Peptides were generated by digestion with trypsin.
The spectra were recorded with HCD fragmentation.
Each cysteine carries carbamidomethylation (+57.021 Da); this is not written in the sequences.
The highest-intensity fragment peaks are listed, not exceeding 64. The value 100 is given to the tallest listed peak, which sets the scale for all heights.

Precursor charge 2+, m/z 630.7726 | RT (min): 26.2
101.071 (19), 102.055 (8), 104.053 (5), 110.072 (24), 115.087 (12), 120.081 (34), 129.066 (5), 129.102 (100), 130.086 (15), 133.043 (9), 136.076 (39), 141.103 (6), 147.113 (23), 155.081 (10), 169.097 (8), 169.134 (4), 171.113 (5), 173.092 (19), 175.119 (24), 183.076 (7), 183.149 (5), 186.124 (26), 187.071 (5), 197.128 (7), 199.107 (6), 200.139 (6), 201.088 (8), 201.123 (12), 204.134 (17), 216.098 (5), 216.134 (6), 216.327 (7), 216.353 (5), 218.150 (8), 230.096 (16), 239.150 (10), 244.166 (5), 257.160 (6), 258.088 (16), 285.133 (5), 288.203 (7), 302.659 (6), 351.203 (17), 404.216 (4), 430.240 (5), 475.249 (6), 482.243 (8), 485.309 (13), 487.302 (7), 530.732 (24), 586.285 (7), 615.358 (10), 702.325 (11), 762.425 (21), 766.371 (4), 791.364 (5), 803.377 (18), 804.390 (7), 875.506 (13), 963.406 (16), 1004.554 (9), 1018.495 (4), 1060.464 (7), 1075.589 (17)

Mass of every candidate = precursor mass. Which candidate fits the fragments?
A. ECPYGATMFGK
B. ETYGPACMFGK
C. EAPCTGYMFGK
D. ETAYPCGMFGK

Selected: C, EAPCTGYMFGK. Counting the matched b and y ions gives 4 for A, 4 for B, 10 for C and 4 for D.

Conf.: near certain, 99%
Peak assignments: 129.102 [y1-H2O] | 136.076 [Imm-Y] | 120.081 [Imm-F] | 530.732 [y9++] | 147.113 [y1] | 173.092 [a2] | 803.377 [y7] | 204.134 [y2] | 351.203 [y3] | 963.406 [y8] | 130.086 [y1-NH3] | 702.325 [y6] | 133.043 [Imm-C(cam)] | 482.243 [y4] | 201.088 [b2] | 102.055 [a1] | 183.076 [b2-H2O] | 1060.464 [y9] | 104.053 [Imm-M]
Likely also present: GKAELFQGIAAR (2+, m/z 630.86): 175.119 [y1] | 186.124 [b2] | 257.160 [b3] | 487.302 [y5] | 615.358 [y6] | 762.425 [y7] | 875.506 [y8] | 1004.554 [y9] | 1075.589 [y10]